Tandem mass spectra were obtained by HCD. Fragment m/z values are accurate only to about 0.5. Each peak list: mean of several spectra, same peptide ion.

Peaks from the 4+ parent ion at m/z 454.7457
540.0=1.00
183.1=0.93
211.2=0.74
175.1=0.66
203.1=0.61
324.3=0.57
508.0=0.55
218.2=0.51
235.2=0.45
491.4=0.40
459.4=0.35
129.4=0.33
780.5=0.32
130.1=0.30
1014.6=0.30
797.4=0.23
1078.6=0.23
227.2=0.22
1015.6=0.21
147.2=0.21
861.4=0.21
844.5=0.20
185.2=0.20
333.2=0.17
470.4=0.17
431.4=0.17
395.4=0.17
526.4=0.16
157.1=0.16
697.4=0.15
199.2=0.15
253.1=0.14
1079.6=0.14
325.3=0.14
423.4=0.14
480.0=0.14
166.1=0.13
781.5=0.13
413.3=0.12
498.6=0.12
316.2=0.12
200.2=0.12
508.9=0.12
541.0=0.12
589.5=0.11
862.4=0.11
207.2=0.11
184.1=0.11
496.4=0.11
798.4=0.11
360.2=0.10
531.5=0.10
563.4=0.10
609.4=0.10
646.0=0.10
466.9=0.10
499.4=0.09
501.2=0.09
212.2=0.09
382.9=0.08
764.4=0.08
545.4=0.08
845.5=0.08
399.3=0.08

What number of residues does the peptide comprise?
Residue count: 16.

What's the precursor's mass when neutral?
1814.954 Da, which is the difference m/z − 1.00728 multiplied by 4.

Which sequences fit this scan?
MAIPLLVPHM[+15.9949]NLHDAK, probability 99%

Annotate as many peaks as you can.
y1 147.2; y2 218.2; y3 333.2; y4 470.4; y6 697.4; y7 844.5; y8++ 491.4; y9 1078.6; y9++ 540.0; y10++ 589.5; y11++ 646.0; b2 203.1; b3 316.2; b4 413.3; b5 526.4; b2-H2O 185.2; b4-H2O 395.4; a2 175.1; y7 M+1 845.5; y9 M+1 1079.6

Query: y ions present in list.
y1, y2, y3, y4, y6, y7, y8, y9, y10 and y11.

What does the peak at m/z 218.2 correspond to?
For m/z 218.2, the assignment is y2: the last 2 residues (AK), charge 1+.